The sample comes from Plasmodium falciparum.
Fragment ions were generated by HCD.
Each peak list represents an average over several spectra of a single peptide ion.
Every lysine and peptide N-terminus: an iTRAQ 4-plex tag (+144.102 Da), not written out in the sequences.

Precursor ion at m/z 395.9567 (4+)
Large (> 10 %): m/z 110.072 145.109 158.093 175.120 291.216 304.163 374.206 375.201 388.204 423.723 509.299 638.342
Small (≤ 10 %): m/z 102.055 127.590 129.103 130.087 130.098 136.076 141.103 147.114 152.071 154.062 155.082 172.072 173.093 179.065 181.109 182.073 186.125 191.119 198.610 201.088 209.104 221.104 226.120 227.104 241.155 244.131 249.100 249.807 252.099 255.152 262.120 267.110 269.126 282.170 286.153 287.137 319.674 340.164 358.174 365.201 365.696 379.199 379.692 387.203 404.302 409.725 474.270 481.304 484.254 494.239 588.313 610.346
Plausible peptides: {"HNLEHAFNVAER": "99%"}
Elemental formula: C66[13C]3H105N22[15N]O20
Theoretical neutral mass: 1579.7977 Da
Bonds covered: 11 of 11
Order taken from the database: none
Matched peaks: imm E = 102.055, imm H = 110.072, tag ion = 145.109, y1-NH3 = 158.093, internal-AE-CO = 173.093, y1 = 175.120, internal-HA-CO = 181.109, b2²⁺ = 198.610, internal-AE = 201.088, internal-HA = 209.104, internal-EH-H2O = 249.100, b3²⁺ = 255.152, internal-FN = 262.120, internal-EH = 267.110, b1 = 282.170, y2-H2O = 286.153, y2-NH3 = 287.137, y2 = 304.163, b4²⁺ = 319.674, y3 = 375.201, b5-NH3²⁺ = 379.692, b5²⁺ = 388.204, b6²⁺ = 423.723, y4 = 474.270, a3 = 481.304, internal-NLEH = 494.239, b3 = 509.299, y5 = 588.313, a4 = 610.346, b4 = 638.342